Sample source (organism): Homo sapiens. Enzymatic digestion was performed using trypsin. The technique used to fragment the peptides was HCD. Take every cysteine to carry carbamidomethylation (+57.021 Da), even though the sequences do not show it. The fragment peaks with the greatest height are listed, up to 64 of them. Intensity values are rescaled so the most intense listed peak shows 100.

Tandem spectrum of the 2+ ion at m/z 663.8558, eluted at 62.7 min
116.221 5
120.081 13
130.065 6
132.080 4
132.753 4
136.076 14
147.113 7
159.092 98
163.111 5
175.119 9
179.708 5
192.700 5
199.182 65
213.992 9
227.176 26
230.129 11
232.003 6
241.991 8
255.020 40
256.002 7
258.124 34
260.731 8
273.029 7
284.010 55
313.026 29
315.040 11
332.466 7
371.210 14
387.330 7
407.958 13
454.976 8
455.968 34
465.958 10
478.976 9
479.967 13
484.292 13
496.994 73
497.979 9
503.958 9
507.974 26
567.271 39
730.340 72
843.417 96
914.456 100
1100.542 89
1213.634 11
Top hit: LLWALYFNMR, 50%; or ILWALYFNMR, 50%
Fragment matches (first sequence): {"y1": 175.119, "y4": 567.271, "y5": 730.340, "y6": 843.417, "y7": 914.456, "y8": 1100.542, "y9": 1213.634, "b2": 227.176, "b4": 484.292, "a2": 199.182, "internal WA-CO": 230.129, "internal WA": 258.124, "internal LWA": 371.210, "Imm-F": 120.081, "Imm-Y": 136.076, "Imm-W": 159.092}